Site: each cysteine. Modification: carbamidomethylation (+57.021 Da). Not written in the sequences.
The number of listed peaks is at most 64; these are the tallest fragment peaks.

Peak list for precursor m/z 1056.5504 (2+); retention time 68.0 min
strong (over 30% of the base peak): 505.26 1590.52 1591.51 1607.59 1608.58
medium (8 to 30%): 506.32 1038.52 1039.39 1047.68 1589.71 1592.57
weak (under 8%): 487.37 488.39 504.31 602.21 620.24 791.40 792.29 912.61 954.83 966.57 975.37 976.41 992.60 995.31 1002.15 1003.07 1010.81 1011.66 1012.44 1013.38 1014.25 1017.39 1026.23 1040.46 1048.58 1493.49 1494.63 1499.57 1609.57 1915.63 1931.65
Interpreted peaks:
y4-H2O	487.37
y4-NH3	488.39
y4	505.26
y4 isotope	506.32
y16 2+	912.61
y8	992.60
prec-H2O 2+	1047.68
b14-H2O	1589.71
b14	1607.59
b14 isotope	1608.58
Peptide call: QCLSFCPAGVPIR[+6.0201]DPNIR[+6.0201] [85%] / anything else [15%]
Mods: a heavy SILAC label on R13 and a heavy SILAC label on R18 | Theoretical neutral mass: 2111.0807 Da | Matched intensity: 56% | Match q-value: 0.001 | Protein match: Lymphocyte antigen 6C1 (Ly6c1, P0CW02) | Protein positions: 73-90 | Organism: Mus musculus | Neutral mass: 2111.086 Da | Stretches of unproven order: Q1-C2, L3-V10, P11-D14, P15-R18

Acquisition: Taxonomy: Mus musculus. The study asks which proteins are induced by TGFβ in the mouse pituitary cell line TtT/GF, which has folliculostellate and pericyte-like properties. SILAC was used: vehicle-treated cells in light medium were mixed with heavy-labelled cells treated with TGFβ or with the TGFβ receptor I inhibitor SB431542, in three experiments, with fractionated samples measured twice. Experimental condition: strain: TtT/GF; material: cultured cells; silac mix: vehicle (light) and SB431542 TGFβ receptor I inhibitor (heavy); fraction: fraction 21. Digest: trypsin. The instrument used was LTQ Orbitrap. MS2 resolution: low (0.5 m/z tolerance).